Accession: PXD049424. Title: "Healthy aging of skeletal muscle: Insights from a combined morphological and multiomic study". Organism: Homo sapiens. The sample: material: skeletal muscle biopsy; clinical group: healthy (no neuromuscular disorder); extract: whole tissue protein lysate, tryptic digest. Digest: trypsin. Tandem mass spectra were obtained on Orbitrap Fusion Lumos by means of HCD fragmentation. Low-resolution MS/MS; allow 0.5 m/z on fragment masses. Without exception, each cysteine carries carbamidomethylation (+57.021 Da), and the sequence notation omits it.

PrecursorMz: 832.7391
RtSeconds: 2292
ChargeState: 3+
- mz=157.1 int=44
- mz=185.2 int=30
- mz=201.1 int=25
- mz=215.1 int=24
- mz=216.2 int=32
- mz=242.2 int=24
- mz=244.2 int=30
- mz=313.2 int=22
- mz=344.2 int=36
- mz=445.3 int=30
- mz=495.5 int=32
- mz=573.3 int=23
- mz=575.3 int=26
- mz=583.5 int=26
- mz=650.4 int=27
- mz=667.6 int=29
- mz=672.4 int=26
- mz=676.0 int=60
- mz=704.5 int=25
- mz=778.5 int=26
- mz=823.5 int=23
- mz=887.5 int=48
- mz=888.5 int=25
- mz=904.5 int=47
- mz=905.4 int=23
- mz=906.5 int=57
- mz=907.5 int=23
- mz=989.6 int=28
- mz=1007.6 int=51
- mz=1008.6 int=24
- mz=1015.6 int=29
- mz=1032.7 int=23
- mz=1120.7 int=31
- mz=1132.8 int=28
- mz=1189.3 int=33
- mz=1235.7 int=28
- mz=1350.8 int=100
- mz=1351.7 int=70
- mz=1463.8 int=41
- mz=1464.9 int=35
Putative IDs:
1. ALQEAHQQTLDDLQAEEDKVNT, very strong, 99%
Modifications: none; Elemental formula: C103H166N30O42; Explained intensity: 61%; Bond coverage: 11 of 21; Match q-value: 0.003
Assignments: a2 = 157.1, b2 = 185.2, y2-H2O = 216.2, b3 = 313.2, b6 = 650.4, b12²⁺ = 676.0, b7 = 778.5, b16-H2O²⁺ or y8-H2O = 887.5, b8 = 906.5, b8 13C = 907.5, b9-H2O = 989.6, b9 = 1007.6, b9 13C = 1008.6, y9-H2O = 1015.6, b10 = 1120.7, b21²⁺ = 1189.3, b11 = 1235.7, b12 = 1350.8, b12 13C = 1351.7, b13 = 1463.8, b13 13C = 1464.9